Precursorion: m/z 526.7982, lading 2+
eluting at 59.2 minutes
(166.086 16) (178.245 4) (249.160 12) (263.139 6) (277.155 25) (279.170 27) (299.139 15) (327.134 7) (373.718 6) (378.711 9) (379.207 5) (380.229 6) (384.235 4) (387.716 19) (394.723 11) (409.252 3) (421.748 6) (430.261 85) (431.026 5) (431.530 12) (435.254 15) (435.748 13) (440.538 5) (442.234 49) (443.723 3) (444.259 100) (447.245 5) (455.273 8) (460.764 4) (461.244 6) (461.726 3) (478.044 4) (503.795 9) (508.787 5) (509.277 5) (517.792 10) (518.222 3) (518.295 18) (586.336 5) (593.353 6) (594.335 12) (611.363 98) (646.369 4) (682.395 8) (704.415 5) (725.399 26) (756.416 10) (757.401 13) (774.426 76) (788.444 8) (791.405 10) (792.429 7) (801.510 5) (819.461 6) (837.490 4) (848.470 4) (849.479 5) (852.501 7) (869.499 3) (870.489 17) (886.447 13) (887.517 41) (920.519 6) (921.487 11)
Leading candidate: QRVAGVYLF (secure)
Molecular formula: C50H77N13O12 | Calculated monoisotopic mass: 1051.5815 Da | Precursor error: +0.4 ppm | Cleavages seen: 5 of 8 | Species: Homo sapiens
Peak assignments:
ion	m/z
y1	166.09
internal YL-CO	249.16
internal VY	263.14
internal YL	277.16
y2	279.17
b7-H2O^2+	378.71
b7-NH3^2+	379.21
b3	384.24
b7^2+	387.72
b8-H2O^2+	435.25
b8-NH3^2+	435.75
y3	442.23
b8^2+	444.26
b4	455.27
p-H2O^2+	517.79
b6-H2O	593.35
b6-NH3	594.34
b6	611.36
b7-H2O	756.42
b7-NH3	757.40
b7	774.43
b8-H2O	869.50
b8-NH3	870.49
b8	887.52

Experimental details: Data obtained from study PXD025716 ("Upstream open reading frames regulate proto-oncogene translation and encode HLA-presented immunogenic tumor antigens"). Organism: Homo sapiens. Experimental condition: material: CD34-enriched hematopoietic progenitor cells from mobilized blood; clinical group: benign (no hematological malignancy); extract: HLA class I peptides (W6/32 immunoaffinity); method: nano-LC-MS/MS, Orbitrap Fusion Lumos, CID, positive. Peptides analyzed as is, no protease digest. The technique used to fragment the peptides was CID.